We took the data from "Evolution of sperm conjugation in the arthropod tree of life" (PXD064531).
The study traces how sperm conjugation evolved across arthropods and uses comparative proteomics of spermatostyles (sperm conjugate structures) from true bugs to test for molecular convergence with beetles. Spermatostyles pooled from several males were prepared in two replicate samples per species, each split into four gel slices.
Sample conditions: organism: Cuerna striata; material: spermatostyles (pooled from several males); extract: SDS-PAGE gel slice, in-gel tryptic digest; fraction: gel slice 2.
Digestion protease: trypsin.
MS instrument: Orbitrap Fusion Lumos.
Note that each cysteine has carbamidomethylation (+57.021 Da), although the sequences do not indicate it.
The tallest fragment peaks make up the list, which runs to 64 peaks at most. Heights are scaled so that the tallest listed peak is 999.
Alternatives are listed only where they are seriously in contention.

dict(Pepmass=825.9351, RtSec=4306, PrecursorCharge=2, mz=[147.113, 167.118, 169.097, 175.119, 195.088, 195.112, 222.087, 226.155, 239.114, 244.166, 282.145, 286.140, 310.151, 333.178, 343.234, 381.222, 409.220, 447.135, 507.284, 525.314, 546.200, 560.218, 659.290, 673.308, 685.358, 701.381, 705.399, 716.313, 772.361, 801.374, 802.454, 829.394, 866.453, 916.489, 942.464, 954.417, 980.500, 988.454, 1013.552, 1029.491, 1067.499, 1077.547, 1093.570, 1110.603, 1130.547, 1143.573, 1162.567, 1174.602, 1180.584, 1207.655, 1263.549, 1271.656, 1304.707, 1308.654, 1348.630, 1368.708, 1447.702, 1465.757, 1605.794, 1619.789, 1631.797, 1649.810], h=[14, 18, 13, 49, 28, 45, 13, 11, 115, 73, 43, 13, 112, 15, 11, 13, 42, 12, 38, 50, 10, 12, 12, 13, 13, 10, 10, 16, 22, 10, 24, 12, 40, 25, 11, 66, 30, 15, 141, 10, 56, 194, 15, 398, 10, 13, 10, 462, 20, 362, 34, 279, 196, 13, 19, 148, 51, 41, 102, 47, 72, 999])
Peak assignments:
y1 147.113
y2 244.166
y3 343.234
b2 239.114
b3 310.151
b4 409.220
b9 954.417
b10 1067.499
b11 1180.584
b12 1308.654
y2-H2O 226.155
b11-H2O 1162.567
a4 381.222
Ranked matches:
* THAVVDESDLLQVPK, 0.90
Modifications: none
Chemical formula: C72H119N19O25
Theoretical neutral mass: 1649.8625 Da
Error: -4.1 ppm
Explained intensity: 12%
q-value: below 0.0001
Neutral mass: 1649.856 Da